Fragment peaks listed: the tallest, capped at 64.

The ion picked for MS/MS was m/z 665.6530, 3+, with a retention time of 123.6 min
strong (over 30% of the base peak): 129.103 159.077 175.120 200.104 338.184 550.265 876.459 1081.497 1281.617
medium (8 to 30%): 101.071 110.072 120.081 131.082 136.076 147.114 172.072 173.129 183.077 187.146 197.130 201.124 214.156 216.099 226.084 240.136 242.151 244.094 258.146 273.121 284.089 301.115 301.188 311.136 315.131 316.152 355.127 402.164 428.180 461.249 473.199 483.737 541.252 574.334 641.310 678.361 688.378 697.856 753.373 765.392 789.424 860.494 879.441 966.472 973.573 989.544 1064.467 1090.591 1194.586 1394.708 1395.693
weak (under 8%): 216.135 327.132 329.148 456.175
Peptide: TGNEAQISIDSNSKPDYR - 99%
Modifications: none
Elemental formula: C82H131N25O33
Precursor error: +1.5 ppm
Backbone bonds with an ion: 15 of 17
Residues whose order the peaks leave open: T1-G2, P15-D16
Fragment matches:
y2 338.184
y4 550.265
y9 1081.497
y11 1281.617
internal AQ 200.104
b2 159.077
y1 175.120
y8 966.472
b3 273.121
internal NE 244.094
internal IS-CO 173.129
Imm-Y 136.076
internal IS 201.124
Imm-Q 101.071
y11 2+ 641.310
internal QI-CO 214.156
a2 131.082
internal NE-CO 216.099
y6 765.392
y10 1194.586
y7 879.441
internal GNE 301.115
y12 1394.708
y5 678.361
y9 2+ 541.252
internal GN 172.072
y8 2+ 483.737
internal NEA 315.131
b4 402.164
internal EAQ-H2O 311.136
y12 2+ 697.856
internal NE-H2O 226.084
y13-NH3 2+ 753.373
internal QI 242.151
internal SID 316.152
b5 473.199
y9-NH3 1064.467
internal EAQ 329.148
internal SK 216.135
b5-NH3 456.175

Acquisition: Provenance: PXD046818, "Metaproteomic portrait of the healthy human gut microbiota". Re-analysis of ten public label-free fecal metaproteomics datasets from healthy adults across several countries, aiming to define core and variable gut microbial functions and taxon contributions to metabolic pathways. Results are rank-based or averaged across datasets because preparation and analytical methods differ. Fecal samples from existing datasets; LC-MS/MS data-dependent label-free acquisition on Orbitrap instruments, no subcellular or offline peptide fractionation; preparation per original studies. Sample conditions: organism: human gut metagenome; material: feces; clinical group: healthy. Protein digestion was performed with trypsin. How were the spectra acquired? On orbitrap, using HCD.